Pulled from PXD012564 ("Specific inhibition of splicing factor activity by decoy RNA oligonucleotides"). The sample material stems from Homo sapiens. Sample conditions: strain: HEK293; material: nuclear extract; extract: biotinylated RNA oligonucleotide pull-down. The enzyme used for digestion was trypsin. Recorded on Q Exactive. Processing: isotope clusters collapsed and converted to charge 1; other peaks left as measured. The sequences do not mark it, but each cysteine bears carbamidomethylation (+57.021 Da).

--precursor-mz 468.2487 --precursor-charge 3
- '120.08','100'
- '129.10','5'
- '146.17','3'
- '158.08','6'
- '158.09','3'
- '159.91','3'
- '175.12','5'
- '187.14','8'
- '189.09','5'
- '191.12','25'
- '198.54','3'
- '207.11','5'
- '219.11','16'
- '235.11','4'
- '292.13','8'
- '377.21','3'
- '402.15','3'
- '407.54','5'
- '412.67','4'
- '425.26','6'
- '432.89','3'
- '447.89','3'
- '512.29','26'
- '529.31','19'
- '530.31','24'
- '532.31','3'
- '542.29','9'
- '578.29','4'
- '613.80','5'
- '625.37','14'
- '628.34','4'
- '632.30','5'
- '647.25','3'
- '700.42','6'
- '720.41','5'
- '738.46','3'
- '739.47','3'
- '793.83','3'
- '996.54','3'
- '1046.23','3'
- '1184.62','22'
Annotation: 175.12 -> y1 +R; 425.26 -> y3 +HL; 512.29 -> y4 +S; 625.37 -> y5 +L; 738.46 -> y6 +L; 996.54 -> y8 +EE; 542.29 -> y9++ +S; 1184.62 -> y10 +T; 628.34 -> y11++ +A; 219.11 -> b2 +FA; 158.09 -> y1-NH3; 191.12 -> a2; 189.09 -> int. TS; 120.08 -> immonium F
Likeliest peptide: FATSEELLSHLR, 99%
Formula: C62H99N17O20; Precursor mass error: -0.7 ppm; Bond coverage: 9 of 11; Residues the ladder does not order: H10-L11